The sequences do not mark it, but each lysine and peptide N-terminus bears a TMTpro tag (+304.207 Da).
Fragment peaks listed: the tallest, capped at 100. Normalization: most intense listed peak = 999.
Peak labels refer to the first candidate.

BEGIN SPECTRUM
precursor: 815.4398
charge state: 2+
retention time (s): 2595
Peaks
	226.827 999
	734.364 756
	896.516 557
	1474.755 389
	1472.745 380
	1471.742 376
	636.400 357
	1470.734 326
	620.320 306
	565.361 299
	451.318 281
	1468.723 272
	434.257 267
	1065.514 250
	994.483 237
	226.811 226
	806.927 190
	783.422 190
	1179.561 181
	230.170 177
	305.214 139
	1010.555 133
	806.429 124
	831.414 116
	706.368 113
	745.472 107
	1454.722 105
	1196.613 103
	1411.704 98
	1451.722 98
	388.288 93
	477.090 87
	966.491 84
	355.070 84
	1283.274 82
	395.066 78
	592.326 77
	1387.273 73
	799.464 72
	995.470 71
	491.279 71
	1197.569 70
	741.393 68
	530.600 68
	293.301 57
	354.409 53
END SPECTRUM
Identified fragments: y1 451.318; y2 565.361; y3 636.400; y4 799.464; y5 896.516; y6 1010.555; y8 1196.613; b1 434.257; b2 491.279; b3 620.320; b4 734.364; b5 831.414; b6 994.483; b7 1065.514; b8 1179.561; a3 592.326; a4 706.368; a6 966.491; prec-18^2+ 806.429; prec-17^2+ 806.927; whole tag 305.214
Proposed sequence: EGENPYANK
ID confidence: very high, 99%
PTMs: only the fixed ones; Chemical formula: C59[13C]14H114N14[15N]4O23; Calculated monoisotopic mass: 1628.8655 Da; Share of listed intensity explained: 50%; Cleavages seen: 8 of 8; Observed mass: 1628.865 Da; Order not fixed by the main ion series: none

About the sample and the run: Enzyme: trypsin. The measurements were made on Orbitrap Fusion Lumos.